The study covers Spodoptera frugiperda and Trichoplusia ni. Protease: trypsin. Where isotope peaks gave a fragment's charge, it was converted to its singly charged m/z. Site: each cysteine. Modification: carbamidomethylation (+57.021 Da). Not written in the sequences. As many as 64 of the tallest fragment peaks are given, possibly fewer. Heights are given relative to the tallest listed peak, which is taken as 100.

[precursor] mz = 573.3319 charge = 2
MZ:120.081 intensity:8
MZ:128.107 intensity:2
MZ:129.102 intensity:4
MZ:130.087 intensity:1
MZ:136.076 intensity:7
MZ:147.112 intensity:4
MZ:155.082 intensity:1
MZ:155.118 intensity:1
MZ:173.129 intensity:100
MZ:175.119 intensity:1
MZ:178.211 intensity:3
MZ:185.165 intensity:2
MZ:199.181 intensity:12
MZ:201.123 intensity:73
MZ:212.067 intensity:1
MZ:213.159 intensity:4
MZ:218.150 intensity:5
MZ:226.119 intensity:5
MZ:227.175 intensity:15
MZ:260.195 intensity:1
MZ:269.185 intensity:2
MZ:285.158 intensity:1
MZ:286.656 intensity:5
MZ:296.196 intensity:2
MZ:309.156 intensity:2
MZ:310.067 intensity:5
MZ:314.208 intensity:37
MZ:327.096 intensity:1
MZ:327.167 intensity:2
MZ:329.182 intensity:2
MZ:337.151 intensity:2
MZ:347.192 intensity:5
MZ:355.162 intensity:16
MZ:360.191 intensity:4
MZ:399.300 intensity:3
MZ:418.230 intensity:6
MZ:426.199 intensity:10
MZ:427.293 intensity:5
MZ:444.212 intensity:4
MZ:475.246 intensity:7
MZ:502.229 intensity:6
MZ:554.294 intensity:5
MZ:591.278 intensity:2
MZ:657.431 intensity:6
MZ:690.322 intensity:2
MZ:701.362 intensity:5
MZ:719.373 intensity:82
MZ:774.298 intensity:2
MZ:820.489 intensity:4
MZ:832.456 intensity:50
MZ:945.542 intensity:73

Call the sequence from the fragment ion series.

The precursor ion at m/z 573.3319 carries charge 2+, so its neutral mass is 1144.649 Da.

From the C-terminus, the y series, with water plus one proton (19.018) as its origin:
y1 147.112: +128.094 = K
y2 218.150: +71.038 = A
y3 347.192: +129.042 = E
y4 418.230: +71.038 = A
y5 475.246: +57.016 = G
y7 719.373: +244.127 = possibly F + P, or L/I + M
y8 832.456: +113.083 = L/I
y9 945.542: +113.086 = L/I
From the last y ion up to MH+: 200.11 = possibly L/I + S, or T + V

b-ion series, N-terminus onward, starting at 1.007 (a proton):
b2 201.123: +200.116 = possibly L/I + S, or T + V
b3 314.208: +113.085 = L/I
b4 427.293: +113.085 = L/I

So far the sequence reads (200.116 Da)LL(244.127 Da)GAEAK, with masses in place of the unread parts. I and L are not distinguished.

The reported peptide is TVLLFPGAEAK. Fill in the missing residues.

200.116 Da is TV, whose residues add up to 200.116.
244.127 Da is FP, whose residues add up to 244.121.
Peptide mass: 1144.649 Da (calculated).

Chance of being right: 0.99
Fragment ions: imm(F) 120.081 | y1-H2O 129.102 | y1-NH3 130.087 | y1 147.112 | int PG 155.082 | a2 173.129 | int VL-CO 185.165 | int LL-CO 199.181 | b2 201.123 | int VL 213.159 | y2 218.150 | int PGA 226.119 | int LL 227.175 | y6++ 286.656 | b3-H2O 296.196 | b3 314.208 | y3-H2O 329.182 | y3 347.192 | int PGAE 355.162 | y7++ 360.191 | a4 399.300 | y4 418.230 | int PGAEA 426.199 | b4 427.293 | y5 475.246 | y6-H2O 554.294 | y7-H2O 701.362 | y7 719.373 | y8 832.456 | y9 945.542